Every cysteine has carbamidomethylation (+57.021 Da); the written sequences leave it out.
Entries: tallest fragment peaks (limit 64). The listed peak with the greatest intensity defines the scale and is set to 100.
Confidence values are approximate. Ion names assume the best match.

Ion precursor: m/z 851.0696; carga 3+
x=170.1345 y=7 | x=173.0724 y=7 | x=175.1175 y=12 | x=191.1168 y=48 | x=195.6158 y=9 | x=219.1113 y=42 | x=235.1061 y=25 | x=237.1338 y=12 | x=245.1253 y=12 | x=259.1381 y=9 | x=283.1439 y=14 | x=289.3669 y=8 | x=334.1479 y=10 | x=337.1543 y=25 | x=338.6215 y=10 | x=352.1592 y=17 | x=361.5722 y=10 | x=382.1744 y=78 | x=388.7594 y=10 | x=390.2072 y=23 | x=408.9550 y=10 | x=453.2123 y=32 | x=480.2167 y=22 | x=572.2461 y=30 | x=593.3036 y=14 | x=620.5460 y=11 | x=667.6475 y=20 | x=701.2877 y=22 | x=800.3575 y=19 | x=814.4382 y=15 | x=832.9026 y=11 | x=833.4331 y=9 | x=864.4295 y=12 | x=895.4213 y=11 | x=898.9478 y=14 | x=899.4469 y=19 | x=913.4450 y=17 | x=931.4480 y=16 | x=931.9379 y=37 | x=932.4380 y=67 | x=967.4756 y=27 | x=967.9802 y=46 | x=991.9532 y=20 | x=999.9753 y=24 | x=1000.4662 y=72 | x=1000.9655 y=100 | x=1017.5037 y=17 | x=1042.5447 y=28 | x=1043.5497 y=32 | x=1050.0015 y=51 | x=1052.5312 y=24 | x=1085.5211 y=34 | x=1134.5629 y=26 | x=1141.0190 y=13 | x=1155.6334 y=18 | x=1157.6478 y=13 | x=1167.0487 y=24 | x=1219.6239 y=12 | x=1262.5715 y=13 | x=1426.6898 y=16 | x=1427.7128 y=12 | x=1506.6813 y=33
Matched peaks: 175.1175 y(1); 572.2461 y(4); 701.2877 y(5); 800.3575 y(6); 913.4450 y(7); 1262.5715 y(10); 1506.6813 y(12); 931.9379 y(15)^2; 1000.4662 y(16)^2; 1050.0015 y(17)^2; 1085.5211 y(18)^2; 1167.0487 y(19)^2; 219.1113 b(2); 382.1744 b(3); 453.2123 b(4); 245.1253 y(2)-NH3; 895.4213 y(7)-H2O; 991.9532 y(16)-NH3^2; 191.1168 a(2); 235.1061 YA internal; 237.1338 VH internal; 932.4380 y(15)^2 M+1; 1000.9655 y(16)^2 M+1
Best hit: AFYAVHAERPFYGELVEFM[Dioxidation]SR
ID confidence: 85%
Modified residues: dioxidation on M19
Elemental formula: C118H167N29O33S
Theoretical neutral mass: 2550.2002 Da
Precursor mass error: -5.2 ppm
Intensity explained: 56%
Backbone bonds with an ion: 12 of 20
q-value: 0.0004
Protein match: Nucleoside diphosphate kinase (ndk, A5F9Z6)
Residues: 49-69
Taxon: Flavobacterium johnsoniae
Order not fixed by the main ion series: A1-F2, A7-R9, P10-F11, Y12-E14, F18-S20

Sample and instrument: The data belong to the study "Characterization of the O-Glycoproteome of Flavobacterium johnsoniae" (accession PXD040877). Organism(s): Flavobacterium johnsoniae UW101. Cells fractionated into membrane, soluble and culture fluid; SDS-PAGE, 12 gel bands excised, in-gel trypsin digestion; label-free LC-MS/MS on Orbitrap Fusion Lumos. Experimental condition: strain: UW101; material: soluble fraction; extract: SDS-PAGE gel bands, trypsin digest. The digestion used trypsin. Spectra from Orbitrap Fusion Lumos.